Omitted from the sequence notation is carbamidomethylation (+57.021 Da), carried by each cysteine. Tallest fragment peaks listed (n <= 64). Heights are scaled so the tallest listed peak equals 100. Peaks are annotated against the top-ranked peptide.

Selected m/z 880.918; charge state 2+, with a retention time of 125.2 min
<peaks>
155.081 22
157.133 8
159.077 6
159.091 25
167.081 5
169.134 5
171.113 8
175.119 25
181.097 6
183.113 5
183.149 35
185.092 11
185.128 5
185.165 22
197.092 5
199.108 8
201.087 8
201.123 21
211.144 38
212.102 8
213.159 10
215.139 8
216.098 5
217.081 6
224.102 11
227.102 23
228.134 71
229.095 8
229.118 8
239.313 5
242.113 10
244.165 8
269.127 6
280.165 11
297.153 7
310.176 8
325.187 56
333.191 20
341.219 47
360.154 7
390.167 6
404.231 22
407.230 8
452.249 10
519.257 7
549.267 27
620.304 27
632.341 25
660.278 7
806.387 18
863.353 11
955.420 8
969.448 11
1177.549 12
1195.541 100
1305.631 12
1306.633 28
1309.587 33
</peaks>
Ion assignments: y2 +WK 333.19, y3 +A 404.23, y4 +D 519.26, y5 +T 620.30, y6 +W 806.39, y7 +Y 969.45, y9 +PE 1195.54, y10 +N 1309.59, b2 +GP 155.08, b3 +S 242.11, b5 +PL 452.25, b3-18 224.10, b6-17 549.27, internal PLN 325.19, internal PEY 390.17, Imm-W 159.09
Best candidate: GPSPLNPEYWTDAWK - 99%
Modifications: none
Intensity explained: 41%
Protein match: Mechanosensitive ion channel family protein (SPO1922, Q5LS48)
Location: 165-179
Neutral mass: 1759.821 Da
Likely interfering peptide: INLIPFNEWPGAPYK [z=2] - b2 228.13, y2 310.18, b3 341.22, y3 407.23, y6 632.34, y11 1305.63

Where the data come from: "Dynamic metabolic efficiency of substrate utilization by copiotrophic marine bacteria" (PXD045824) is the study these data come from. Species listed for the study: Alteromonas macleodii and Ruegeria pomeroyi DSS-3. Sample details: strain: DSS-3; material: cells; medium: acetate. enzyme=trypsin. Data acquired on Orbitrap Fusion.